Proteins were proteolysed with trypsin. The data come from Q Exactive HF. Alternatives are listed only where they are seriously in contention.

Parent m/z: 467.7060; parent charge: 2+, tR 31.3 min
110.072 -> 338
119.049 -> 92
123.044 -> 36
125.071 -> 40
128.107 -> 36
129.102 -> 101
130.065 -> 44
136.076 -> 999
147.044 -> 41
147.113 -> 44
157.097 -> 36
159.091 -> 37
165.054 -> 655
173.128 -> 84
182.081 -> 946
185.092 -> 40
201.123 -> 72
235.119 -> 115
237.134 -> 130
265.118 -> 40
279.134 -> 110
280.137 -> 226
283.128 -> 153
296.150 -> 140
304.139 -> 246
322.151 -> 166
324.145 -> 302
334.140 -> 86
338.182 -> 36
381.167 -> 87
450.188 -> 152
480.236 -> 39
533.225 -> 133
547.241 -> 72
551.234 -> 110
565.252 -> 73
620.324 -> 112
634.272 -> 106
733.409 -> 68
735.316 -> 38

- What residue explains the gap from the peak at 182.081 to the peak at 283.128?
  A difference of 101.047 is observed; it matches threonine (T), residue mass 101.048.

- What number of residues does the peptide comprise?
  8 residues in total.

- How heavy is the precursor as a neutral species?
  933.397 Da, the result of (m/z minus 1.00728) times 2.

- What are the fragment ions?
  {"y1": 182.081, "y2": 283.128, "b2": 185.092, "b3": 322.151, "b5": 565.252, "y2-18": 265.118, "b3-18": 304.139, "b5-18": 547.241, "b6-18": 634.272, "b7-18": 735.316, "a2": 157.097, "int. PH": 235.119, "int. HW-28": 296.150, "int. HW": 324.145, "int. HWG": 381.167, "immonium H": 110.072, "immonium Y": 136.076, "immonium W": 159.091}

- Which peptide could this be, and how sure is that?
  SPHWGSTY (0.99)